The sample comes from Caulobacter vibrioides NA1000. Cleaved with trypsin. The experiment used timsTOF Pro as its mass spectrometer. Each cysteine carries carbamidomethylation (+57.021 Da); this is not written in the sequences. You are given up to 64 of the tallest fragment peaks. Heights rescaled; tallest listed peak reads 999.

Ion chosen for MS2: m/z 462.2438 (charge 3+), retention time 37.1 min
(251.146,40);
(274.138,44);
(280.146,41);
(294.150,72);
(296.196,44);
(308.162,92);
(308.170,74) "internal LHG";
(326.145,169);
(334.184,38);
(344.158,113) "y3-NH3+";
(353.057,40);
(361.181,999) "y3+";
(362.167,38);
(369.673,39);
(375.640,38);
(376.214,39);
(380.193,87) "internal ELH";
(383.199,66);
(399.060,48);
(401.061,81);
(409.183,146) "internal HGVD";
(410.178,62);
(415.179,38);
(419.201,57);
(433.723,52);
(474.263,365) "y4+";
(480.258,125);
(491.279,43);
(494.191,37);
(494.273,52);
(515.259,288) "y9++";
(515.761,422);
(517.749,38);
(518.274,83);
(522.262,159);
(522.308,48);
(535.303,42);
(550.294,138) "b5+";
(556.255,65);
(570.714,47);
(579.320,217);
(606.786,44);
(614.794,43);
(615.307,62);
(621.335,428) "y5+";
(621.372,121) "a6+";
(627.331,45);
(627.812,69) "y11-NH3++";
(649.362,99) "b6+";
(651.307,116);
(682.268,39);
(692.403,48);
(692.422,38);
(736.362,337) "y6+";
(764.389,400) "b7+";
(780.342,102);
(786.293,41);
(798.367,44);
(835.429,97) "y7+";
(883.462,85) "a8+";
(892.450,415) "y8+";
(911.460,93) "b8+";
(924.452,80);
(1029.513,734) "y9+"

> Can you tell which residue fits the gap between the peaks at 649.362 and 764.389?
The separation is 115.027, consistent with aspartate (D) at residue mass 115.027.

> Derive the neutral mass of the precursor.
Multiplying (m/z − 1.00728) by 3 gives a neutral mass of 1383.710 Da.

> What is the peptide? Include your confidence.
IELHGVDFLGER
P(correct): 0.99

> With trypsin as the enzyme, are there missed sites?
None.

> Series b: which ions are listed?
b5, b6, b7 and b8.